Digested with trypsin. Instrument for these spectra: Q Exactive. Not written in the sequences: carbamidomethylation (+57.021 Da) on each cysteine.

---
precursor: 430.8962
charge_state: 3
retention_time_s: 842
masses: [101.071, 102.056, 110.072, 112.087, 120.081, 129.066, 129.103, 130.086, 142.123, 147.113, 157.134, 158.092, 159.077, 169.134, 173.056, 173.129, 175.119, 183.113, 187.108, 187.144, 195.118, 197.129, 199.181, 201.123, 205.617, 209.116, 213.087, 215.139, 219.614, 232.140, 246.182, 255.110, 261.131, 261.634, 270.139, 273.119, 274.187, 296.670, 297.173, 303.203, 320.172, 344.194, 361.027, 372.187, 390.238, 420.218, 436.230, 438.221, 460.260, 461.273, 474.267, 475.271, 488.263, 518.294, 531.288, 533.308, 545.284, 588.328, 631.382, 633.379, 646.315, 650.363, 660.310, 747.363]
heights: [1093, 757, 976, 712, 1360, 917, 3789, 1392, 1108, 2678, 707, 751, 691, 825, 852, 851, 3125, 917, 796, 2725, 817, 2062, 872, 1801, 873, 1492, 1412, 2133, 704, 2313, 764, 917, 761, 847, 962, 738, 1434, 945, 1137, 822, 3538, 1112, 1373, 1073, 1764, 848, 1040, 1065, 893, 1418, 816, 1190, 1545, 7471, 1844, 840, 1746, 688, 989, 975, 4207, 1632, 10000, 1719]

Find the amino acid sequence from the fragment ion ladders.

Since the precursor at m/z 430.8962 has charge 3+, its neutral mass is 1289.667 Da.

For the y series, read from the C-terminus and start from water plus a proton (19.018):
y1 147.113: +128.095 = K
y2 246.182: +99.069 = V
y3 303.203: +57.021 = G
y4 390.238: +87.035 = S
y5 461.273: +71.035 = A
y6 518.294: +57.021 = G
y7 631.382: +113.088 = L/I
Remaining mass between the last y ion and MH+: 659.29 = a gap, left open

Series: b; read from: N-terminus; start: a proton (1.007):
b2 320.172: +319.165 = a gap (could be R + Y, in either order)
b4 488.263: +168.091 = a gap (could be A + P, in either order)
b5 545.284: +57.021 = G
b6 660.310: +115.026 = D

That gives [gap 319.165][gap 168.091]GDLGASGVK; these steps do not settle the rest. Any L could be I.

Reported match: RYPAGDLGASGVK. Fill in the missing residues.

319.165: RY, 319.164 by calculation
168.091: PA, 168.090 by calculation
Calculated mass 1289.673 Da; observed 1289.667 Da.

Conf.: high
Fragment ions: 147.113 -> y1 | 246.182 -> y2 | 303.203 -> y3 | 390.238 -> y4 | 461.273 -> y5 | 518.294 -> y6 | 631.382 -> y7 | 320.172 -> b2 | 209.116 -> b3^2+ | 488.263 -> b4 | 545.284 -> b5 | 660.310 -> b6 | 129.103 -> y1-18 | 130.086 -> y1-17 | 187.108 -> y4-17^2+ | 273.119 -> internal-GASG | 112.087 -> immonium R-17